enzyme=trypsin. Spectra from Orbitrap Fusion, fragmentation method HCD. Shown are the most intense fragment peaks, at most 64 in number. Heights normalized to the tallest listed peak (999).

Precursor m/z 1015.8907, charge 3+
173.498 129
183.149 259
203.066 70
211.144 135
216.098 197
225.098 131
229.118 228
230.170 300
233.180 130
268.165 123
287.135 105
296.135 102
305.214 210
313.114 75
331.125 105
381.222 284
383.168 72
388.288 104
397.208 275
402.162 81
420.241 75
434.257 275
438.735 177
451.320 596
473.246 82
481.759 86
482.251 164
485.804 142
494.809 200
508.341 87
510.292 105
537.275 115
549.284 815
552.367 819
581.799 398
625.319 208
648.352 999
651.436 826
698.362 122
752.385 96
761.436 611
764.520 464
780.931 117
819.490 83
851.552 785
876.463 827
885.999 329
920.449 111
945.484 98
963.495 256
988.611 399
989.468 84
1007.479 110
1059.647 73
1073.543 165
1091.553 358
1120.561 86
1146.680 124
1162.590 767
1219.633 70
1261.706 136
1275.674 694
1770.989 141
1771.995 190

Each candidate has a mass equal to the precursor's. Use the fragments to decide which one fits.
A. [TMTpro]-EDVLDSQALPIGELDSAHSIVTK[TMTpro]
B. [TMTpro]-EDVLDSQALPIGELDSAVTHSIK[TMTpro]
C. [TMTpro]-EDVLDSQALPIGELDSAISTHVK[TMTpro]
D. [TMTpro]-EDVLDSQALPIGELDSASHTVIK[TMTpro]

A

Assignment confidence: 99%
Annotation:
183.15 int LP-CO
203.07 int DS
211.14 int LP
216.10 int SQ
225.10 int HS
229.12 int LD
268.17 int PIG
287.14 int SQA
296.14 int SAH
305.21 intact tag
313.11 int DSQ-H2O
331.13 int DSQ
383.17 int SAHS
397.21 int PIGE
402.16 int DSQA
434.26 b(1)
451.32 y(1)
485.80 y(6)-H2O^2+
494.81 y(6)^2+
510.29 int PIGEL
549.28 b(2)
552.37 y(2)
625.32 int PIGELD
648.35 b(3)
651.44 y(3)
761.44 b(4)
764.52 y(4)
780.93 y(12)^2+
851.55 y(5)
876.46 b(5)
886.00 y(14)^2+
945.48 b(6)-H2O
963.50 b(6)
988.61 y(6)
1059.65 y(7)
1073.54 b(7)-H2O
1091.55 b(7)
1146.68 y(8)
1162.59 b(8)
1261.71 y(9)
1275.67 b(9)
1770.99 y(14)
1772.00 y(14) M+1